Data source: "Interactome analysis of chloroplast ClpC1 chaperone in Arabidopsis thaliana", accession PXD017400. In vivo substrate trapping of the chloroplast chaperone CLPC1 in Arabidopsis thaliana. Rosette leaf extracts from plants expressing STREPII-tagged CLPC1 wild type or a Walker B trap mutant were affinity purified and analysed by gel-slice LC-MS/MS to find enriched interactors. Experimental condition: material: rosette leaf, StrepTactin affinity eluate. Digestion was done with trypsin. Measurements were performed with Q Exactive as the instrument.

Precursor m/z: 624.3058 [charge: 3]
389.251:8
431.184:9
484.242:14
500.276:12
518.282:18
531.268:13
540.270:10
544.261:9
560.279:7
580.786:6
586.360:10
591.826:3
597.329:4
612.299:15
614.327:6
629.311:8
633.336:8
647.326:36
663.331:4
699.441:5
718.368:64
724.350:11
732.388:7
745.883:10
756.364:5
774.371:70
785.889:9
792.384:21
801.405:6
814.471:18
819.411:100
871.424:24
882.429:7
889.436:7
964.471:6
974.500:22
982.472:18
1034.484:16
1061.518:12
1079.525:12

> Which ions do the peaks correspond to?
- y4, 518.282
- y5 +E, 647.326
- y6 +A, 718.368
- y7 +T, 819.411
- y8 +Y, 982.472
- y9 +P, 1079.525
- y9++, 540.270
- y14++, 871.424
- b5, 663.331
- b6 +E, 792.384
- b7 +P, 889.436
- y4-H2O, 500.276
- y5-H2O, 629.311
- y7-H2O, 801.405
- y8-H2O, 964.471
- y9-H2O, 1061.518
- y9-H2O++, 531.268
- y12-H2O++, 724.350
- b6-H2O, 774.371
- b8-H2O, 1034.484
- KEEP internal, 484.242

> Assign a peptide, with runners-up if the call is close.
EYLKEEPYTAEEIEK, secure

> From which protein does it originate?
Galactokinase (GAL1, Q9SEE5), residues 319 to 333; number of other genes with the same peptide: 2.

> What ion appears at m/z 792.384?
m/z 792.384: b6, the first 6 residues (EYLKEE), charge 1+.